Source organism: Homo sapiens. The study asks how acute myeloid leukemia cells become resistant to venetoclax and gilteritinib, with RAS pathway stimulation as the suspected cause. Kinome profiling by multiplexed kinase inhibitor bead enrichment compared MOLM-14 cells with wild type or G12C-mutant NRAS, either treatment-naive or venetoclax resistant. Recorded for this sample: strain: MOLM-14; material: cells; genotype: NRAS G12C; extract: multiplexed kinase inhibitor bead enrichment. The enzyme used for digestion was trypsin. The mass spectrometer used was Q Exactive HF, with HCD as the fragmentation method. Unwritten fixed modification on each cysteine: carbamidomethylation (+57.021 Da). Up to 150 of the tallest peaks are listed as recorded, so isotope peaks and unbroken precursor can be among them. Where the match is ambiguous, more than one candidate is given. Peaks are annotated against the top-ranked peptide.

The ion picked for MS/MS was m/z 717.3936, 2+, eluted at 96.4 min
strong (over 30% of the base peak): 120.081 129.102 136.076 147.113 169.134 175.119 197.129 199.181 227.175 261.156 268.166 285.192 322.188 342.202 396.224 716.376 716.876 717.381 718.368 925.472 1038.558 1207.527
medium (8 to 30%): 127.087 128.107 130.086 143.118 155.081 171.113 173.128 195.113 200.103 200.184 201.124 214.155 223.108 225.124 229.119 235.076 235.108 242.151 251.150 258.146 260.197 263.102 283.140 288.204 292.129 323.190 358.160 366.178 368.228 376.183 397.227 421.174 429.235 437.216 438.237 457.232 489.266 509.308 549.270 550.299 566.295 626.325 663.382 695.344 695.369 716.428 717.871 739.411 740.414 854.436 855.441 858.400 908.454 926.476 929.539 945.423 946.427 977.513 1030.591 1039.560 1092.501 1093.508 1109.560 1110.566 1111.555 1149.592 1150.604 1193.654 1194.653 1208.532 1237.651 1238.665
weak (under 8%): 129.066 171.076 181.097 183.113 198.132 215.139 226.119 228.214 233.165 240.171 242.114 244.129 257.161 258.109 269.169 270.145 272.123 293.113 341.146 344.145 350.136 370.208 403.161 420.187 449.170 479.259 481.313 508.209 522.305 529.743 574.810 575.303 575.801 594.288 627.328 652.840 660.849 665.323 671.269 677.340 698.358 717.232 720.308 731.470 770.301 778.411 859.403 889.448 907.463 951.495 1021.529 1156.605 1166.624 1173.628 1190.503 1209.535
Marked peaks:
147.113: y(1) +K
261.156: y(2) +N
376.183: y(3) +D
489.266: y(4) +L
626.325: y(5) +H
739.411: y(6) +L
370.208: y(6)++
854.436: y(7) +D
925.472: y(8) +A
1038.558: y(9) +L
1166.624: y(10) +Q
1237.651: y(11) +A
197.129: b(2) +[+26.0157]-LG
268.166: b(3) +A
396.224: b(4) +Q
509.308: b(5) +L
695.369: b(7) +AD
1173.628: b(11)
129.102: y(1)-H2O
130.086: y(1)-NH3
244.129: y(2)-NH3
907.463: y(8)-H2O
908.454: y(8)-NH3
1021.529: y(9)-NH3
1149.592: y(10)-NH3
574.810: y(10)-H2O++
575.303: y(10)-NH3++
1156.605: b(11)-NH3
169.134: a(2)
240.171: a(3)
368.228: a(4)
481.313: a(5)
366.178: DLH internal
437.216: ADLH internal
479.259: DLHL internal
198.132: b(2) iso1
269.169: b(3) iso1
397.227: b(4) iso1
575.801: y(10)-NH3++ iso1
627.328: y(5) iso1
740.414: y(6) iso1
855.441: y(7) iso1
926.476: y(8) iso1
1039.560: y(9) iso1
1150.604: y(10)-NH3 iso1
1238.665: y(11) iso1
Proposed sequence: [+26.0157]-LGAQLADLHLDNK (confidence 85%)
Precursor mass error: +3.6 ppm | Bond coverage: 11 of 12 | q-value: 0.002 | Protein's organism: Homo sapiens | Residues whose order the peaks leave open: L1-G2